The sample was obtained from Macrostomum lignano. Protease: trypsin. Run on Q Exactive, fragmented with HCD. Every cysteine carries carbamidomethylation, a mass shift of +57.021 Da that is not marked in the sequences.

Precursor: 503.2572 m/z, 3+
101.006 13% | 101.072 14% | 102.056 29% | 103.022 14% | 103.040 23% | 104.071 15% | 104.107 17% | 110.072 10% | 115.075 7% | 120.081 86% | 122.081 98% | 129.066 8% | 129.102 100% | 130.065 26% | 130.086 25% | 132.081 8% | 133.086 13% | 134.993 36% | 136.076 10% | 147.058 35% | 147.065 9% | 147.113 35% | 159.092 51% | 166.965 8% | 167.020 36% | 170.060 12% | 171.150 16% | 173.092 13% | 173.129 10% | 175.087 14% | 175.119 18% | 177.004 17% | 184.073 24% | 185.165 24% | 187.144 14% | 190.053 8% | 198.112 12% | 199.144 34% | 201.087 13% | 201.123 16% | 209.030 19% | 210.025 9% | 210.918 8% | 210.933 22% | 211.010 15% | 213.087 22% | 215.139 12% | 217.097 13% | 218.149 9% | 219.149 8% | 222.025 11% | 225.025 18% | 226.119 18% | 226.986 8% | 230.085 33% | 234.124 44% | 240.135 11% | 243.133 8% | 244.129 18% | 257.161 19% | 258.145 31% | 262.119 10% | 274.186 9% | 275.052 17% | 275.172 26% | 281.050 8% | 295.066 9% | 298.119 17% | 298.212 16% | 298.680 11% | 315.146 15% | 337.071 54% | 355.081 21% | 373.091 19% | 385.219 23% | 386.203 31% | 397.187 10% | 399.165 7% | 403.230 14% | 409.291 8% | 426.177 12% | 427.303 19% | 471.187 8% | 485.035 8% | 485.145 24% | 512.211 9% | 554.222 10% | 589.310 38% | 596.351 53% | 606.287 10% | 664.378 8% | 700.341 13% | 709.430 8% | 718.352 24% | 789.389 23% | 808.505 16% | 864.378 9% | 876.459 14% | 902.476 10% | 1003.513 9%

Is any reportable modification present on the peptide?
No, nothing to report.

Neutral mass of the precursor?
Result 1506.750 Da; calc: (m/z − 1.00728) × 3.

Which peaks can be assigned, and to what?
  101.07 immonium Q
  102.06 immonium E
  120.08 immonium F
  129.10 y1-H2O
  130.09 y1-NH3
  147.11 y1
  159.09 immonium W
  234.12 a2
  257.16 y2-H2O
  258.15 y2-NH3
  262.12 b2
  275.17 y2
  385.22 y3-H2O
  386.20 y3-NH3
  403.23 y3
  589.31 y4
  606.29 b5
  700.34 y5-H2O
  718.35 y5
  789.39 y6
  902.48 y7
  1003.51 y8

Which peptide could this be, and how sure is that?
NFDKTLAEWQQK (0.99)